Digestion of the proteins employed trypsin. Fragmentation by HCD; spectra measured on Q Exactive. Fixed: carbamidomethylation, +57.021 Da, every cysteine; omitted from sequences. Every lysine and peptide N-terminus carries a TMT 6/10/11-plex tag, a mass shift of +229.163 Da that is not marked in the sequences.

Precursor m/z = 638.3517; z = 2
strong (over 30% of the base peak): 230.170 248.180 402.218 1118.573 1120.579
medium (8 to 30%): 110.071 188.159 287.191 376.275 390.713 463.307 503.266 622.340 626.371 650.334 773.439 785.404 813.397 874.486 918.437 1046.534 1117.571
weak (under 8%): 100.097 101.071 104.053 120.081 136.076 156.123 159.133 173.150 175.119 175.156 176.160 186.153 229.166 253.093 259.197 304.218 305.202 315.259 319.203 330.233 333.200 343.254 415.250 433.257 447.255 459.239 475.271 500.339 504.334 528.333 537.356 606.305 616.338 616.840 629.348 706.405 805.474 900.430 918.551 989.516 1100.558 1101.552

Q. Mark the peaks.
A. 376.275: y1, 463.307: y2, 626.371: y3, 773.439: y4, 874.486: y5, 989.516: y6, 287.191: b1, 402.218: b2, 503.266: b3, 650.334: b4, 813.397: b5, 900.430: b6, 259.197: a1, 475.271: a3, 622.340: a4, 785.404: a5, 629.348: prec-H2O²⁺, 120.081: imm(F), 136.076: imm(Y), 230.170: whole tag

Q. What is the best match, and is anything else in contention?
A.
1) GDTFYSK, 0.99

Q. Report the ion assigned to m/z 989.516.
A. Identity of m/z 989.516: y6 - the last 6 residues (DTFYSK), charge 1+.

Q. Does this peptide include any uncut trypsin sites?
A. The peptide contains none.